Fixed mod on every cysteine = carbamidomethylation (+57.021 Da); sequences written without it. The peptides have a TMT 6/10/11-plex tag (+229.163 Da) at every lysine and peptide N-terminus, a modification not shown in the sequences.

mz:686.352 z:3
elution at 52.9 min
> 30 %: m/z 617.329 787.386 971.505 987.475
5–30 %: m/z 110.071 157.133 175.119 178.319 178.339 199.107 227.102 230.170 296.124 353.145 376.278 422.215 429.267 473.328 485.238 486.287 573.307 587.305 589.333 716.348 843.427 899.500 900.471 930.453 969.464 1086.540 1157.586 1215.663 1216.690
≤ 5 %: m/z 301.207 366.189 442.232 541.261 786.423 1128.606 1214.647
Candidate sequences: {"AQGMPESGVALAEGFHAR": 0.99}
Mods: only the fixed ones; Elemental formula: C86[13C]4H142N25[15N]O27S; Source protein: Mitofusin-1 (MFN1, Q8IWA4); Protein's organism: Homo sapiens; Measured neutral mass: 2056.034 Da; Residues the ladder does not order: P5-E6, G14-A17
Fragment ions:
- b4+, 617.33
- b8+, 987.48
- y7+, 787.39
- y9+, 971.51
- y5+, 587.31
- b3+, 486.29
- y8+, 900.47
- y6+, 716.35
- cleaved tag, 230.17
- a4+, 589.33
- b6+, 843.43
- internal PE, 227.10
- y1+, 175.12
- b10+, 1157.59
- Imm-H, 110.07
- b7+, 930.45
- internal PE-CO, 199.11
- b8-H2O+, 969.46
- b9+, 1086.54
- b2+, 429.27
- y3-NH3+, 366.19
- b1+, 301.21
- internal PESGVA, 541.26

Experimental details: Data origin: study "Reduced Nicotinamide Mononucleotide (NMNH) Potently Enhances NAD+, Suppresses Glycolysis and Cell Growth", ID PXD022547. The biological material was derived from Homo sapiens. Sample conditions: material: cultured cells. The protease here was trypsin. Spectra were acquired by HCD fragmentation; the instrument was Orbitrap Fusion Lumos.